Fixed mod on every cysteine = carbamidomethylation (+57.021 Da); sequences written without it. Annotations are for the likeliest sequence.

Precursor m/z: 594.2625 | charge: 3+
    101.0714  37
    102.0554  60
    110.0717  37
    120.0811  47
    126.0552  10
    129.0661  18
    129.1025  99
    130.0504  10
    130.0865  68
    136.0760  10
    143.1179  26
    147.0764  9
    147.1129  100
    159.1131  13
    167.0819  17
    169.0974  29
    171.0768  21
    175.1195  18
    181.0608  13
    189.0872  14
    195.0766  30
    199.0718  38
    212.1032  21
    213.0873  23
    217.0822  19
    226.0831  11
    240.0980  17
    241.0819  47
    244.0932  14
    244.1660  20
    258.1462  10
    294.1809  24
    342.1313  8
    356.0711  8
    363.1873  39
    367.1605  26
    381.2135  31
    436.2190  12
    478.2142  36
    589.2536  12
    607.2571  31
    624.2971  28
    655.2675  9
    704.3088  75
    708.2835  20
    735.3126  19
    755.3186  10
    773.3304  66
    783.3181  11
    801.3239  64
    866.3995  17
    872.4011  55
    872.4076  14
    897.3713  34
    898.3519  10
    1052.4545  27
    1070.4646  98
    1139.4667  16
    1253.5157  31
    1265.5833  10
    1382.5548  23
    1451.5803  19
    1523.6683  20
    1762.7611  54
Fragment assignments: y1+ at 147.1129 | y2+ at 294.1809 | y3+ at 381.2135 | y5+ at 624.2971 | y8+ at 866.3995 | y11+ at 1265.5833 | y13+ at 1523.6683 | y1-H2O+ at 129.1025 | y1-NH3+ at 130.0865 | b2-H2O+ at 240.0980 | b2-NH3+ at 241.0819 | b5-NH3+ at 655.2675 | b6-NH3+ at 783.3181 | b7-H2O+ at 897.3713 | b7-NH3+ at 898.3519 | b10-H2O+ at 1139.4667 | b11-H2O+ at 1253.5157 | b12-H2O+ at 1382.5548 | a1+ at 101.0714 | Imm-E at 102.0554 | Imm-F at 120.0811
Suggested sequence: QEEERQDGGQNESFK (very high, 99%)
PTMs: none
Chemical formula: C71H109N23O31
Monoisotopic mass: 1779.7660 Da
Mass error: -0.2 ppm
Intensity explained: 40%
From protein: Probable ATP-dependent RNA helicase DDX46 (DDX46, Q7L014)
Residues: 916-930
Protein's organism: Homo sapiens
Observed mass: 1779.766 Da

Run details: The sample analysed here came from Homo sapiens. The study maps chromatin-bound STAG1 (SA1) interaction partners in HCT116 cells with and without acute auxin-induced RAD21 (cohesin) degradation. SA1 immunoprecipitations from untreated, auxin-treated, control siRNA and SA1 siRNA cells, plus IgG mock pulldowns, were compared by label-free quantification in three biological replicates. Sample conditions: strain: HCT116 RAD21-mAID-mClover OsTIR1; material: chromatin-bound protein immunoprecipitate. Protein digestion was performed with trypsin. Acquired on Q Exactive. Fragments with a clear isotope pattern were recalculated as singly charged ions.